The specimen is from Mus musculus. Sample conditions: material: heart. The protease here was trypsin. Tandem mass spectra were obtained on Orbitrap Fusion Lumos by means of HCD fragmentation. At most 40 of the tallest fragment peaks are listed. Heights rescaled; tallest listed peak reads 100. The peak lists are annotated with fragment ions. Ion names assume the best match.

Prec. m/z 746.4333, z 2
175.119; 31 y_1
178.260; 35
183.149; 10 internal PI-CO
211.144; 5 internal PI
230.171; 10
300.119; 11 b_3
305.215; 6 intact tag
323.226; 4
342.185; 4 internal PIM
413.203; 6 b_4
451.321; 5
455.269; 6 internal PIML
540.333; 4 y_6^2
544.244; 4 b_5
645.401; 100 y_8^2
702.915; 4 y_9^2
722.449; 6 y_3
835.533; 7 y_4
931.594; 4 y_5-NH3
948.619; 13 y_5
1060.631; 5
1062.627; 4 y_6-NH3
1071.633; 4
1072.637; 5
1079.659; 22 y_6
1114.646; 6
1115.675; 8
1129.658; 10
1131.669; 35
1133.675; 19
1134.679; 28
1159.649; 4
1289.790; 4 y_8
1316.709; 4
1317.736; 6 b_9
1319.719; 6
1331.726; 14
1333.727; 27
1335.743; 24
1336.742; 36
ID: SDPIMLLK[TMTpro]DR, probability 99%
Chemical formula: C59[13C]7H115N15[15N]2O19S; Theoretical neutral mass: 1490.8451 Da; Mass error: +4.6 ppm; Share of listed intensity explained: 47%; Bond coverage: 8 of 9; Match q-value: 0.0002; Source protein: Pyruvate dehydrogenase E1 component subunit alpha, somatic form, mitochondrial (Pdha1, P35486); Protein positions: 314-323; Neutral mass: 1490.852 Da; Residues whose order the peaks leave open: K8-D9